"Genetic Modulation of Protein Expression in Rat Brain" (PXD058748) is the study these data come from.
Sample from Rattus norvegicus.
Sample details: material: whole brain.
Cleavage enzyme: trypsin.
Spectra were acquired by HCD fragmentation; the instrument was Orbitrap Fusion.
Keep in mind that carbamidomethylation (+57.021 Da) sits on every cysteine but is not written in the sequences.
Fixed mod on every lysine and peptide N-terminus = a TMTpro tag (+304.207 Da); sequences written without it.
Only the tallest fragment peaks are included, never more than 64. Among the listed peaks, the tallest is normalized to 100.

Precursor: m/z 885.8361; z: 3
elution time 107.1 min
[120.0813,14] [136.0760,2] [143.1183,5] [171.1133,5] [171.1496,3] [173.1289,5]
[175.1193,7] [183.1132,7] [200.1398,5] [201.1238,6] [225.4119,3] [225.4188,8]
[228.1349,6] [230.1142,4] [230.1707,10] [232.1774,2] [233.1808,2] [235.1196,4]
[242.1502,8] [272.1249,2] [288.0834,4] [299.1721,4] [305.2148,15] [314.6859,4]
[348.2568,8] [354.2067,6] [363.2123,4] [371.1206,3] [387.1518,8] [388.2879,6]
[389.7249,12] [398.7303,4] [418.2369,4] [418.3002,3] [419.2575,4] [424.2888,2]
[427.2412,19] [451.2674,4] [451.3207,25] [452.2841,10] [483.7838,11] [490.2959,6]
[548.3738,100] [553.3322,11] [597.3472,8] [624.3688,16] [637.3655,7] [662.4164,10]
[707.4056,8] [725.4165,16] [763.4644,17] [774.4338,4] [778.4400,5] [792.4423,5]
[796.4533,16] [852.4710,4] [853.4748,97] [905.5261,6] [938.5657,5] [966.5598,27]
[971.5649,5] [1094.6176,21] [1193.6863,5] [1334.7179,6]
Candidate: FTATAGIQVVGDDLTVTNPK (firm)
Modified residues: only the fixed ones
Elemental formula: C106[13C]14H197N25[15N]4O37
Mass error: +3.3 ppm
Share of listed intensity explained: 73%
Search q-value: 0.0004
Precursor neutral mass: 2654.486 Da
Order taken from the database: V10-V16
Annotated peaks: {"548.3738": "y2", "853.4748": "b6", "966.5598": "b7", "451.3207": "y1", "1094.6176": "b8", "763.4644": "y4", "725.4165": "b4", "624.3688": "b3", "796.4533": "b5", "305.2148": "cleaved tag", "120.0813": "imm. F", "553.3322": "b2", "452.2841": "b1", "662.4164": "y3", "707.4056": "b4-H2O", "387.1518": "internal VGDD", "242.1502": "internal IQ", "183.1132": "internal TV-H2O", "228.1349": "internal QV", "201.1238": "internal TV", "173.1289": "internal TV-CO", "143.1183": "internal GI-CO", "938.5657": "a7", "1193.6863": "b9", "778.4400": "b5-H2O", "200.1398": "internal QV-CO", "171.1133": "internal GI", "288.0834": "internal GDD", "230.1142": "internal TAG", "299.1721": "internal GIQ", "424.2888": "a1", "272.1249": "internal VGD"}